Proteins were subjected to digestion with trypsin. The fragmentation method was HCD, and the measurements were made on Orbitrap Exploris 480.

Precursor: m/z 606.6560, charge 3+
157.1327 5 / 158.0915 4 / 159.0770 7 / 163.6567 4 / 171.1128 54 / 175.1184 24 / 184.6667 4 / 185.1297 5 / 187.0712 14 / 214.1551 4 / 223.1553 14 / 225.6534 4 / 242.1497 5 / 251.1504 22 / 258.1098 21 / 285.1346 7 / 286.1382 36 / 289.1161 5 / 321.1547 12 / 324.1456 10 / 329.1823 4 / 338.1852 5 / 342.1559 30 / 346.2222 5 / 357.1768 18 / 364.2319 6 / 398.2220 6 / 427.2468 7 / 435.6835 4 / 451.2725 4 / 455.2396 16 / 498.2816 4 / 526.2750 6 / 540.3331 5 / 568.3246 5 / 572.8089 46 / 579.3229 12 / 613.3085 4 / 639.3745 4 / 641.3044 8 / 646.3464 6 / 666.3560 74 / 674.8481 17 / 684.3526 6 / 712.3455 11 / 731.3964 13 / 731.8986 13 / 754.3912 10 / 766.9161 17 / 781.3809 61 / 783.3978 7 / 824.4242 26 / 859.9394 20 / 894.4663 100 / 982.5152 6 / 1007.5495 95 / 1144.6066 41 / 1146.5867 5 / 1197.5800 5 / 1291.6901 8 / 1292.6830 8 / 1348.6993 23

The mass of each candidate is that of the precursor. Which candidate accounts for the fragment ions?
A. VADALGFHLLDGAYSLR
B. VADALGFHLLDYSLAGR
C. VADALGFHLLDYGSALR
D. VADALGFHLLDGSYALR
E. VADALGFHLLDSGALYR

VADALGFHLLDSGALYR, labeled E. The b and y ions that match come to 18 for A, 18 for B, 18 for C, 18 for D and 22 for E.

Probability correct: 99%
Assignments:
175.1184 → y1
338.1852 → y2
451.2725 → y3
579.3229 → y5
666.3560 → y6
781.3809 → y7
894.4663 → y8
1007.5495 → y9
1144.6066 → y10
572.8089 → y10^2+
1291.6901 → y11
646.3464 → y11^2+
1348.6993 → y12
674.8481 → y12^2+
731.3964 → y13^2+
766.9161 → y14^2+
824.4242 → y15^2+
859.9394 → y16^2+
171.1128 → b2
286.1382 → b3
357.1768 → b4
684.3526 → b14^2+
158.0915 → y1-NH3
321.1547 → y2-NH3
731.8986 → b15-H2O^2+
329.1823 → a4
157.1327 → internal AL-CO
159.0770 → internal AD-CO
185.1297 → internal AL
187.0712 → internal AD
223.1553 → internal HL-CO
242.1497 → internal ALG
251.1504 → internal HL
258.1098 → internal ADA
285.1346 → internal FH
342.1559 → internal GFH
364.2319 → internal HLL
455.2396 → internal LGFH
1292.6830 → y11 13C